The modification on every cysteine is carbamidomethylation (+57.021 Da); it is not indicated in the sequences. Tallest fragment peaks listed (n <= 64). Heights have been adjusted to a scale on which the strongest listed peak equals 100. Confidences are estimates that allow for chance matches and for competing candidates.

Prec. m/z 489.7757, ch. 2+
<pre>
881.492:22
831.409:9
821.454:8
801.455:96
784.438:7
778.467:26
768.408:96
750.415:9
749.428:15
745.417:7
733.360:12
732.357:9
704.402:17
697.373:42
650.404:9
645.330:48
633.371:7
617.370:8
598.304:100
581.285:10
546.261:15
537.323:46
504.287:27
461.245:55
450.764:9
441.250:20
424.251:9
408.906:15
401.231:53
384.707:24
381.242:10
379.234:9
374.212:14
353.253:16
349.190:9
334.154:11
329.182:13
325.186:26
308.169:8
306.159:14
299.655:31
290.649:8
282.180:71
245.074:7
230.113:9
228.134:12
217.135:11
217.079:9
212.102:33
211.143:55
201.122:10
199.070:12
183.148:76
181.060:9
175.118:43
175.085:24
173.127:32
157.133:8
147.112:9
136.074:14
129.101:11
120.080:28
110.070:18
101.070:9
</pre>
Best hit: PLAVHSGAAR
How sure: very strong, 99%
Lower-ranked matches: none found
Chemical formula: C42H71N15O12 | Matched intensity: 46% | From protein: Peroxisomal trans-2-enoyl-CoA reductase (PECR, Q9BY49) | Neutral mass: 977.537 Da | Termini: one end was not made by the enzyme | Order not shown by the fragments: G7-A9
Annotation:
  110.070 imm. H
  175.118 y1
  183.148 a2
  211.143 b2
  282.180 b3
  290.649 y6-H2O++
  299.655 y6++
  308.169 int. AVH
  349.190 y7++
  374.212 y4
  384.707 y8++
  441.250 y9++
  461.245 y5
  598.304 y6
  697.373 y7
  768.408 y8
  881.492 y9

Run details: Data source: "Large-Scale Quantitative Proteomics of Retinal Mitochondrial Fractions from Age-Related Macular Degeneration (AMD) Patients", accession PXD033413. Sample from Homo sapiens. Sample conditions: material: retinal pigment epithelium, organelle-enriched fraction; clinical group: no AMD (Minnesota Grading System stage 1). Proteins were digested with trypsin. Which instrument? Orbitrap Fusion Lumos.